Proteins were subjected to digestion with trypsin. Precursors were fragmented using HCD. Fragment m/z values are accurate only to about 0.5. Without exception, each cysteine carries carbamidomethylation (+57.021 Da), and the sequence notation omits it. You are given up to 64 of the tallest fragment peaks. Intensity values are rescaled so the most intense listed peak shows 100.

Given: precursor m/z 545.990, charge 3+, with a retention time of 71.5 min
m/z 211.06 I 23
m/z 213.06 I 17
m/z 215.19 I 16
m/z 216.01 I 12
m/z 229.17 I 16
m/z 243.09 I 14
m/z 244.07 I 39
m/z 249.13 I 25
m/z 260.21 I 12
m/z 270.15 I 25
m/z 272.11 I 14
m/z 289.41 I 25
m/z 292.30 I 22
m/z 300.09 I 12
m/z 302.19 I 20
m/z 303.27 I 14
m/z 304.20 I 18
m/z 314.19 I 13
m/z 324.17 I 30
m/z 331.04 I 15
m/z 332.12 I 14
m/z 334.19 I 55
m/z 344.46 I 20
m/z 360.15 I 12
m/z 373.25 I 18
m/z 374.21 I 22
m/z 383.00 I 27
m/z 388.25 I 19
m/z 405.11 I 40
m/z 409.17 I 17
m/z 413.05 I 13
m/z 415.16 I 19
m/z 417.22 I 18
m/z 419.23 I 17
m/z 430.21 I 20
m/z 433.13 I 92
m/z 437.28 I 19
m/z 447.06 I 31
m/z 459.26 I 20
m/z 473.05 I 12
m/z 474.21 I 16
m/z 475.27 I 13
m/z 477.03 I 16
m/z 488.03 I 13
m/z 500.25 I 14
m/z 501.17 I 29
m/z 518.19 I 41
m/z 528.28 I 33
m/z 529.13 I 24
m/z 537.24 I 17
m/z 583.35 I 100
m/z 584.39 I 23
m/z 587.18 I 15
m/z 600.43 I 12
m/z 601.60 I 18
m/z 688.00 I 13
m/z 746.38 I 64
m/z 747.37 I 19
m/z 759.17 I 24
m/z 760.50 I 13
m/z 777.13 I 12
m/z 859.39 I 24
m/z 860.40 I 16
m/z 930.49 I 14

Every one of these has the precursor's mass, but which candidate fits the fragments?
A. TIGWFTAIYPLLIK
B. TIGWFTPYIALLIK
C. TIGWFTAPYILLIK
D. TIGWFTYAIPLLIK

A: TIGWFTAIYPLLIK.

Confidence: almost certain
Fragment matches: y2 +IK at 260.21; y3 +L at 373.25; y5 +PL at 583.35; y6 +Y at 746.38; y7 +I at 859.39; y8 +A at 930.49; b2 +TI at 215.19; b3 +G at 272.11; b5-H2O at 587.18; b9-H2O++ at 518.19; a3 at 244.07; y7++ or a4 at 430.21; y5 13C at 584.39; y6 13C at 747.37; y7 13C at 860.40